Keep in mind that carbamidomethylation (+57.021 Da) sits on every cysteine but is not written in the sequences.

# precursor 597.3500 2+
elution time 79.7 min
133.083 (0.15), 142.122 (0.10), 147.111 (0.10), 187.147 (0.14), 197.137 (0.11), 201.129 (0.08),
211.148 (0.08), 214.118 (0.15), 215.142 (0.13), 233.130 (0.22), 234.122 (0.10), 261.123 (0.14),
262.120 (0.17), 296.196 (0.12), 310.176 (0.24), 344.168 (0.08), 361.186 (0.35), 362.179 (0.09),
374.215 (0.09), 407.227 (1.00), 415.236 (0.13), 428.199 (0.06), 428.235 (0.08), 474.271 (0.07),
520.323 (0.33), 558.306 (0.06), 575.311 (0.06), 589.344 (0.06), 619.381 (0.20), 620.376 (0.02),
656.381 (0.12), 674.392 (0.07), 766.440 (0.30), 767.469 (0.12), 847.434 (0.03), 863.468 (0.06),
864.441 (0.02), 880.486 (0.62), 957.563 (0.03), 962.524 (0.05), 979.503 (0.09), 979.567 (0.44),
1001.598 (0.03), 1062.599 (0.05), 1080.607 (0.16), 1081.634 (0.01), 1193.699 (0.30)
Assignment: LTVNFVLPYK
Confidence in the match: very high
Elemental formula: C59H92N12O14; Bond coverage: 9 of 9; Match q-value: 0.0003; Precursor neutral mass: 1192.685 Da; Order not shown by the fragments: none
Peak identities: {"407.227": "y3", "880.486": "y7", "979.567": "y8", "361.186": "int. VNF", "520.323": "y4", "766.440": "y6", "1193.699": "prec", "310.176": "y2", "233.130": "int. PY-CO", "619.381": "y5", "262.120": "int. NF", "1080.607": "y9", "214.118": "int. VN", "187.147": "a2", "261.123": "int. PY", "215.142": "b2", "296.196": "b3-H2O", "656.381": "b6-H2O", "147.111": "y1", "234.122": "int. NF-CO", "474.271": "int. NFVL", "674.392": "b6", "575.311": "b5", "863.468": "y7-NH3", "962.524": "y8-NH3", "1062.599": "y9-H2O"}

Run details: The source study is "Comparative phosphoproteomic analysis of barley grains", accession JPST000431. Sample details: organism: Hordeum vulgare; material: seed embryo; extract: phosphopeptide enrichment (HAMMOC). The digestion used trypsin. The spectra were recorded on TripleTOF 5600.